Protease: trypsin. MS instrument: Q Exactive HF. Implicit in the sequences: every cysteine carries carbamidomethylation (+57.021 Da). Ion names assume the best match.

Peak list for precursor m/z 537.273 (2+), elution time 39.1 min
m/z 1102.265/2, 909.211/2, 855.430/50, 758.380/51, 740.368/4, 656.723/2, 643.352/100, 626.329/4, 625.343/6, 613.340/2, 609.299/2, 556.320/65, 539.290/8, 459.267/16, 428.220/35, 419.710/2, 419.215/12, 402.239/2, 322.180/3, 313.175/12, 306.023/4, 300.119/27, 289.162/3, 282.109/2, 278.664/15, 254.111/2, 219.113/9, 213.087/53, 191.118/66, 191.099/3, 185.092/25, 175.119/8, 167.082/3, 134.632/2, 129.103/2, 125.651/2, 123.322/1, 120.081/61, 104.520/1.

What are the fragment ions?
175.119 y1+ +R | 289.162 y2+ +N | 459.267 y4+ +GL | 556.320 y5+ +P | 278.664 y5++ | 643.352 y6+ +S | 322.180 y6++ | 758.380 y7+ +D | 855.430 y8+ +P | 428.220 y8++ | 219.113 b2+ +AF | 539.290 y5-NH3+ | 625.343 y6-H2O+ | 626.329 y6-NH3+ | 313.175 y6-H2O++ | 740.368 y7-H2O+ | 419.215 y8-H2O++ | 419.710 y8-NH3++ | 191.118 a2+ | 167.082 internal SP-H2O | 185.092 internal SP | 213.087 internal PD | 282.109 internal PDS-H2O | 300.119 internal PDS | 120.081 Imm-F

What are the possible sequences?
AFPDSPGLNR - 0.99

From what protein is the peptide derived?
Sepiapterin reductase (SPR, P35270), residues 141 to 150.

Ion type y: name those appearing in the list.
y1, y2, y4, y5, y6, y7 and y8.

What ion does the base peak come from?
You are looking at y6+ at m/z 643.352, which corresponds to the last 6 residues (SPGLNR), charge 1+.